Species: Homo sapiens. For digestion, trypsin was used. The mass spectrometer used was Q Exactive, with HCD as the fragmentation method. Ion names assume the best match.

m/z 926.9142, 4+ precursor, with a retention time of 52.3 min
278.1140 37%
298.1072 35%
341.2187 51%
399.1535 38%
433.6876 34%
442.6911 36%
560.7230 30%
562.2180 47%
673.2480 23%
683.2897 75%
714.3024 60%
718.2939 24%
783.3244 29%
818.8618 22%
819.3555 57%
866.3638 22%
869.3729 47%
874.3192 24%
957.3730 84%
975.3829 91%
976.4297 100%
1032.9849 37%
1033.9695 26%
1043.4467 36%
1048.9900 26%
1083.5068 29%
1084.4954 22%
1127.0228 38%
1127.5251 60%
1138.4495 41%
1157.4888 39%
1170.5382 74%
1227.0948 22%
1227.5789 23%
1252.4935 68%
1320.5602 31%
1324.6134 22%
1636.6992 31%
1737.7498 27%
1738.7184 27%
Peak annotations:
298.1072: y2
399.1535: y3
562.2180: y4
819.3555: y6
1043.4467: y8
1157.4888: y9
1320.5602: y10
1636.6992: y13
818.8618: y13^2
1737.7498: y14
869.3729: y14^2
976.4297: y16^2
1032.9849: y17^2
1083.5068: y18^2
1127.0228: y19^2
1170.5382: y20^2
1227.0948: y21^2
714.3024: b7
975.3829: b9
1138.4495: b10
1252.4935: b11
673.2480: y5-H2O
957.3730: b9-H2O
278.1140: int(YN)
1127.5251: y19^2 isotope
Sequences that fit:
1. TPQNSADC[Carbamidomethyl]TYNLSSTLTLTSTQYNSHKEYTC[Trioxidation]K (prob. 90%)